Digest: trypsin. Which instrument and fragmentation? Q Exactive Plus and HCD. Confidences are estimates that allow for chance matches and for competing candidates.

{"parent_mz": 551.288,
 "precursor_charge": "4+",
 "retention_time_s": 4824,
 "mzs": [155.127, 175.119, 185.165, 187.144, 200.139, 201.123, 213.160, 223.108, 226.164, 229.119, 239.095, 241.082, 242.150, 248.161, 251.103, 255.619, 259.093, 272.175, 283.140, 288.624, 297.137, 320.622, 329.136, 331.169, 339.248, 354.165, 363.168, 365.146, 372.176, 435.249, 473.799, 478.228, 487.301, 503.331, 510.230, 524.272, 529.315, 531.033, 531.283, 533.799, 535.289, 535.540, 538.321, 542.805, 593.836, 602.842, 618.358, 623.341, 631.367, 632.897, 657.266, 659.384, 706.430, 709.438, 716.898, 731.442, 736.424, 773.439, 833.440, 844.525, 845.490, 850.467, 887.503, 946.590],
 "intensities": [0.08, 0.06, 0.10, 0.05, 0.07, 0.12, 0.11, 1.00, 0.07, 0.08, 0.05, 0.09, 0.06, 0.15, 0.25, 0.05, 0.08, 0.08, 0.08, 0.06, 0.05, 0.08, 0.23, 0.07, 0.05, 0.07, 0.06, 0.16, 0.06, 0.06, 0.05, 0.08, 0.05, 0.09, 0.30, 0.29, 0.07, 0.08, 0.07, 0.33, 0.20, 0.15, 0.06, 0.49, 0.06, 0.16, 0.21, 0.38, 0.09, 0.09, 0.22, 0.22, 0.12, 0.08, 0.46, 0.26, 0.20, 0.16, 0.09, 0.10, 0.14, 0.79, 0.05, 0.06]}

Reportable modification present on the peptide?
Yes: a heavy SILAC label on R2, oxidation on M5, a heavy SILAC label on K12 and a heavy SILAC label on K18.

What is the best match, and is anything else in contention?
DR(+10.01)NNM(+15.99)LDLEETK(+8.01)QEILAK(+8.01)
Probability correct: 99%

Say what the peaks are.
{"155.13": "y1", "226.16": "y2", "255.62": "b4²⁺", "320.62": "b5-NH3²⁺", "329.14": "b5²⁺", "339.25": "y3", "354.17": "internal LEE-H2O", "372.18": "internal LEE", "473.80": "y8²⁺", "510.23": "b4", "529.32": "y9-H2O²⁺", "535.29": "prec-CH4SO⁴⁺", "535.54": "prec-CH4SO⁴⁺ iso1", "538.32": "y9²⁺", "593.84": "y10-H2O²⁺", "602.84": "y10²⁺", "657.27": "b5", "659.38": "y11²⁺", "709.44": "y6", "716.90": "y12²⁺", "773.44": "y13²⁺", "946.59": "y8"}

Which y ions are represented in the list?
y1, y2, y3, y6, y8, y9, y10, y11, y12 and y13.

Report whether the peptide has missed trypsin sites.
Count: 0.

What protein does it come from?
Nuclear autoantigenic sperm protein homolog (Nasp, Q9I7K6), residues 373 to 390.

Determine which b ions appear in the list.
b4 and b5.